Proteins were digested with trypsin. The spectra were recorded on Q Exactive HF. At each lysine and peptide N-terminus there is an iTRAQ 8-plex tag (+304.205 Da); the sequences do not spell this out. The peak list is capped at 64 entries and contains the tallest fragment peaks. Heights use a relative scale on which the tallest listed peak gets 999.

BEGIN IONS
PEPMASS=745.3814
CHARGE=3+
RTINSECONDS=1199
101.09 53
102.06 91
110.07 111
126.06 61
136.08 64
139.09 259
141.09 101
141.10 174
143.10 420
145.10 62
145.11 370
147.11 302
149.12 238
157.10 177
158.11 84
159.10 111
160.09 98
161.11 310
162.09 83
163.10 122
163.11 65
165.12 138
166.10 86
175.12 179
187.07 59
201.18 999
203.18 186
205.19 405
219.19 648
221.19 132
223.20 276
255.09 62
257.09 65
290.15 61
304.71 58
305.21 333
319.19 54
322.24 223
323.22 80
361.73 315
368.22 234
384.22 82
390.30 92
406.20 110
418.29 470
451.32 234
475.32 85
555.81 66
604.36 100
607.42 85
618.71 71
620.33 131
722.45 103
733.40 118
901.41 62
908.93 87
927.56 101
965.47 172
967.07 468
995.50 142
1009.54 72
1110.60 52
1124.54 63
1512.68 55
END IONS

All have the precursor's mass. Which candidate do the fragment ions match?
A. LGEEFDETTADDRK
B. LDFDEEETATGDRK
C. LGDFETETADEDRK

Chosen: A (LGEEFDETTADDRK).

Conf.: 99%
Fragment assignments: 102.06 = immonium E, 305.21 = whole tag, 361.73 = y3++, 390.30 = a1, 418.29 = b1, 451.32 = y1, 475.32 = b2, 555.81 = y7++, 604.36 = b3, 607.42 = y2, 620.33 = y8++, 722.45 = y3, 733.40 = b4, 908.93 = y13++, 995.50 = b6, 1009.54 = y6, 1110.60 = y7, 1124.54 = b7, 1512.68 = b11